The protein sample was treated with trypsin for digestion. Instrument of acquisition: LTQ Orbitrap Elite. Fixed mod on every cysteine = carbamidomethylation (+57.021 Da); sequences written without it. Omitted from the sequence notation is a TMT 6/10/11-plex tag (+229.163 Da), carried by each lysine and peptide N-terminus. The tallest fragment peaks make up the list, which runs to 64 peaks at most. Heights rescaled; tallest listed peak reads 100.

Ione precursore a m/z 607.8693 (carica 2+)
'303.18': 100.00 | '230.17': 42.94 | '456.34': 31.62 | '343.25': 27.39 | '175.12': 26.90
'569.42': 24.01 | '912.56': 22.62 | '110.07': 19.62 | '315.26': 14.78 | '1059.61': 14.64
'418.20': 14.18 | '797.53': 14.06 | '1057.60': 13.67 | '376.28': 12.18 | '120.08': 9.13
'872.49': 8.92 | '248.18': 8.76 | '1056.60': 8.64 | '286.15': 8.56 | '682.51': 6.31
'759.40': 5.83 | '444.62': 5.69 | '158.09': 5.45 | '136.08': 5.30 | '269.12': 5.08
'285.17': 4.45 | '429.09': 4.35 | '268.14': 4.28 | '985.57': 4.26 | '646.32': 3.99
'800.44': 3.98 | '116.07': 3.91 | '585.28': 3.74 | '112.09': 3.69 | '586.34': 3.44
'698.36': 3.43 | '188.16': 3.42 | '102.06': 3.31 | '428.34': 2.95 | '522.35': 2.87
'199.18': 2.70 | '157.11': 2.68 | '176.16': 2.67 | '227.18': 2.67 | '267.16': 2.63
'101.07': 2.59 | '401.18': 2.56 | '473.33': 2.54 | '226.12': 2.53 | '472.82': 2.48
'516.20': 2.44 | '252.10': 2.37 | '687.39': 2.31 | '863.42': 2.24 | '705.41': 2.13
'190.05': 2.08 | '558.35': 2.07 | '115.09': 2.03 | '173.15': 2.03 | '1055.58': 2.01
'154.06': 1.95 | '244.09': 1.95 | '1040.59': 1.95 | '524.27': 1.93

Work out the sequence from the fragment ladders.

The precursor m/z of 607.8693 at charge 2+ translates to a neutral mass of 1213.724 Da.

Stepping through the y ions from the C-terminus, beginning from water plus a proton (19.018):
y1 175.12: +156.10 = R
y2 303.18: +128.06 = Q
y3 418.20: +115.02 = D
y5 646.32: +228.12 = possibly D + L/I, or E + V
y6 759.40: +113.08 = L/I
y7 872.49: +113.09 = L/I
Spacing between the final y ion and MH+: 342.24 = L/I with the terminal +229.16

The b ladder begins at 1.007 (a proton) and is read from the N-terminus:
b1 343.25: +342.24 = L/I with the terminal +229.16
b2 456.34: +113.09 = L/I
b3 569.42: +113.08 = L/I
b4 682.51: +113.09 = L/I
b5 797.53: +115.02 = D
b6 912.56: +115.03 = D
From the last b ion to the whole peptide (MH+ - H2O): 284.16 = possibly Q + R

The peptide LLILDDQR is the match, with a theoretical mass of 1213.723 Da. The mass differences alone cannot distinguish L from I.

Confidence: near certain
Labelled peaks:
  101.07 imm(Q)
  112.09 imm(R-17)
  157.11 y1-18
  158.09 y1-17
  175.12 y1
  199.18 internal LI-28
  227.18 internal LI
  230.17 tag ion
  244.09 internal DQ
  285.17 y2-18
  286.15 y2-17
  303.18 y2
  315.26 a1
  343.25 b1
  401.18 y3-17
  418.20 y3
  428.34 a2
  456.34 b2
  516.20 y4-17
  569.42 b3
  646.32 y5
  682.51 b4
  759.40 y6
  797.53 b5
  872.49 y7
  912.56 b6